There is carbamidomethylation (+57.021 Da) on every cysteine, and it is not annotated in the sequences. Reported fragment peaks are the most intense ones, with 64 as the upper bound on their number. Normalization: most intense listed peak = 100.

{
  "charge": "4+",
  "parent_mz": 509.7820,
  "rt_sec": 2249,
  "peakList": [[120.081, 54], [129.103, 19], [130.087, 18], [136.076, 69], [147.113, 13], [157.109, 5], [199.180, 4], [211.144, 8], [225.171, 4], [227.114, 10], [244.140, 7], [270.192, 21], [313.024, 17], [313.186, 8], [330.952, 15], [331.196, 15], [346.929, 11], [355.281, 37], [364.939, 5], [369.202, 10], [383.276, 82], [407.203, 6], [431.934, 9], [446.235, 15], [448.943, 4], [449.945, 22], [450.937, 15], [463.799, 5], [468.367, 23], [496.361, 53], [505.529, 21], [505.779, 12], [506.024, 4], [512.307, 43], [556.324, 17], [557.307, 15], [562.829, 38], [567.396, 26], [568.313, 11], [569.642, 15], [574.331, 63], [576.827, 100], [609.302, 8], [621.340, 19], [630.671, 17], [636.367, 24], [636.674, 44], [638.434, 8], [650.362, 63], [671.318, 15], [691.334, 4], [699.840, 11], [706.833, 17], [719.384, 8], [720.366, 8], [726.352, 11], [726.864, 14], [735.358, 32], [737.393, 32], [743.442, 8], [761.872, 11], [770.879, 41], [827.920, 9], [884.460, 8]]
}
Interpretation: RLILAANRDEFYSRPSK
Match probability: 0.99
Could also be: n/a
PTMs: none
Monoisotopic mass: 2035.0963 Da
Precursor mass error: +1.3 ppm
Intensity explained: 73%
Bonds covered: 11 of 16
Organism: Homo sapiens
Neutral mass: 2035.099 Da
Fragment ions: 120.081: imm F, 129.103: y1-H2O, 130.087: y1-NH3, 136.076: imm Y, 147.113: y1, 244.140: SR internal, 270.192: b2, 313.186: y3-H2O, 331.196: y3, 355.281: a3, 369.202: y6^2, 383.276: b3, 407.203: YSR internal, 468.367: a4, 496.361: b4, 505.529: p-NH3^4, 505.779: p-NH3^4 13C, 512.307: b9^2, 556.324: y5-H2O, 557.307: y5-NH3, 567.396: b5, 568.313: b10-NH3^2, 574.331: y5, 576.827: b10^2, 630.671: b16^3, 638.434: b6, 650.362: b11^2, 691.334: y11-NH3^2, 699.840: y11^2, 719.384: y6-H2O, 720.366: y6-NH3, 726.352: y12-H2O^2, 735.358: y12^2, 737.393: y6, 761.872: y13-H2O^2, 770.879: y13^2, 884.460: y7

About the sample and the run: Species: Homo sapiens. Peptide fragmentation: HCD.